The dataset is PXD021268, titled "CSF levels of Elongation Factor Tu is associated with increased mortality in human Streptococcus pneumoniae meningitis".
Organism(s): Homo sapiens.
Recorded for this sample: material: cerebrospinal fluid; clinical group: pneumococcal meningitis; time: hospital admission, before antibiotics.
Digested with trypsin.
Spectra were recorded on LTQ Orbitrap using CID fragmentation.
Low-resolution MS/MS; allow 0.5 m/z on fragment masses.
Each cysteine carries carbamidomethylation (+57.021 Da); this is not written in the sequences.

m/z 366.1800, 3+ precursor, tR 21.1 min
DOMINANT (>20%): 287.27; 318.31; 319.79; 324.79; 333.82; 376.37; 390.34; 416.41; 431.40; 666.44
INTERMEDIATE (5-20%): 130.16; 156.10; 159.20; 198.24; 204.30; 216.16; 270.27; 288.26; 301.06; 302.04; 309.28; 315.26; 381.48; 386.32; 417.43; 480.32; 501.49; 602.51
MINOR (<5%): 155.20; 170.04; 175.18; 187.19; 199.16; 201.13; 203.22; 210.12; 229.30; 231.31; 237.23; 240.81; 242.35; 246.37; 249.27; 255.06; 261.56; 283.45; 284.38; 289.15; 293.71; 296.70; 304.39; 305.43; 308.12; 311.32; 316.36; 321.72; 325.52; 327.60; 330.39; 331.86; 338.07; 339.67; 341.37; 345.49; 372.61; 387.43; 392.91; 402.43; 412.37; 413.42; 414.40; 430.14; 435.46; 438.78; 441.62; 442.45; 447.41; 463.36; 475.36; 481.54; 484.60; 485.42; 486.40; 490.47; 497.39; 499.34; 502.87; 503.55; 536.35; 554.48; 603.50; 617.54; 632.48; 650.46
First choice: VHQDWLNGK [high]
PTMs: none; Formula: C49H73N15O14; Theoretical neutral mass: 1095.5461 Da; Bonds covered: 6 of 8; Specificity: one end was not made by the enzyme; Order taken from the database: Q3-D4, G8-K9
Peak identities: b5^2+ = 333.82, y3 = 318.31, y4 = 431.40, b5-18^2+ = 324.79, b6^2+ = 390.34, b5 = 666.44, b6-18^2+ = 381.48, y5^2+ = 309.28, b4 = 480.32, y2 = 204.30, immonium W = 159.20, b2 = 237.23, y8^2+ = 499.34